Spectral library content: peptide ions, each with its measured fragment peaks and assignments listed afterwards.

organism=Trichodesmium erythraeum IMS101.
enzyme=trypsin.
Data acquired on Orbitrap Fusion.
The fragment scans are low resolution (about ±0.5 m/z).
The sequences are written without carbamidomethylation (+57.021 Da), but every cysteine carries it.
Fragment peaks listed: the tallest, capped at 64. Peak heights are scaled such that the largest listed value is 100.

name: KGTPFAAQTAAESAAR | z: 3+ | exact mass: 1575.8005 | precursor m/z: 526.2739
129.22   21
136.07   30
147.07   19
157.08   16 [y1-H2O]
175.10   40 [y1]
185.17   20
226.13   17
284.19   22
313.12   15
317.15   19 [y3]
333.14   18
350.55   18
362.58   16
404.18   60 [y4]
415.29   18
429.79   17
434.75   24
443.22   17
443.74   17
464.23   15
472.39   19
474.06   15
478.74   20
483.26   15
491.14   28
501.23   19
513.17   26
513.71   17
514.27   25
514.76   24
518.53   15
519.25   15
531.22   16 [b5]
533.24   35 [y5]
559.18   17
568.81   16
583.77   26
584.20   23
586.26   18 [y6-H2O]
597.34   20 [y12++]
598.22   26
602.29   58 [b6]
603.19   30 [b6 isotope]
604.30   100 [y6]
605.31   25 [y6 isotope]
606.37   16
627.24   18
637.24   24
638.29   19
657.35   16 [b14-H2O++ or y7-H2O]
661.61   17
671.31   16
673.31   39 [b7]
674.43   30
675.28   35 [y7]
689.63   20
690.40   27
776.39   48 [y8]
777.38   17 [y8 isotope]
801.39   17 [b8]
824.33   17
884.35   24
886.41   18
925.54   22
$$$$
Assignment confidence: 99%

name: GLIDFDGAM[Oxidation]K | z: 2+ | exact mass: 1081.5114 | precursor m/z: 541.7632
129.21   12
136.17   14
143.09   75 [a2]
147.07   17 [y1]
157.12   13
169.12   30
171.04   34 [b2]
175.10   20
183.12   14
185.12   9
199.16   11
201.12   51
217.15   23
229.06   27
230.07   20
235.10   13
239.12   10
245.13   11
263.05   10
284.17   13 [b3]
294.15   18 [y2]
342.39   9
356.18   11
358.12   34
359.14   11
360.12   9
381.12   11 [b4-H2O]
422.16   34 [y4]
423.23   10 [y4 isotope]
428.23   68
446.12   10
473.19   23
478.13   10
488.21   28
506.14   17
508.25   9
514.35   9
537.16   17 [y5]
538.12   17
558.18   9
565.29   11
587.19   9
597.22   10
614.36   12
620.30   43
621.28   21
651.38   16
671.27   13
684.24   33 [y6]
685.23   16 [y6 isotope]
685.74   9
708.31   45
709.31   10
711.36   26
735.32   100
736.28   33
799.28   71 [y7]
800.27   37 [y7 isotope]
840.48   15
848.35   43
849.41   23
855.37   41
912.33   21 [y8]
913.41   15 [y8 isotope]
$$$$
Assignment confidence: 99%

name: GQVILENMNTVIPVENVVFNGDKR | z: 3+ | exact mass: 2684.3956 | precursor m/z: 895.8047
169.10   14 [b2-NH3]
185.15   9
186.11   47 [b2]
187.09   7
213.11   8
216.15   6
244.14   11
285.14   45 [b3]
286.16   9
297.15   6
299.07   8
303.21   33 [y2]
304.25   9
315.17   7
317.22   8
326.15   12
353.15   7
357.20   9
360.11   10
398.21   11 [b4]
416.30   8
428.26   9
440.26   10
443.20   8 [b8++]
459.16   7
509.23   7
511.25   7 [b5]
539.30   9
542.21   14
543.21   8
555.17   7
572.24   10 [y5-NH3]
589.26   8 [y5]
613.30   9
640.29   7 [b6]
671.29   7
687.35   17 [y12++]
687.83   9
688.36   9
736.34   23 [y6]
737.30   11
743.86   7 [y13++]
744.40   6
771.46   10
781.27   10
785.34   6
835.38   25 [y7]
836.43   10 [y7 isotope]
898.43   7
943.54   10
1039.53   8
1039.99   8 [b19-H2O++]
1048.48   14 [y9]
1049.48   10 [y9 isotope]
1090.53   18
1091.57   8
1177.51   15 [y10]
1178.57   10 [y10 isotope]
1357.69   7
1373.65   86 [y12]
1374.64   100
1375.70   34
1486.67   15 [y13]
1487.79   15 [y13 isotope]
$$$$
Assignment confidence: 99%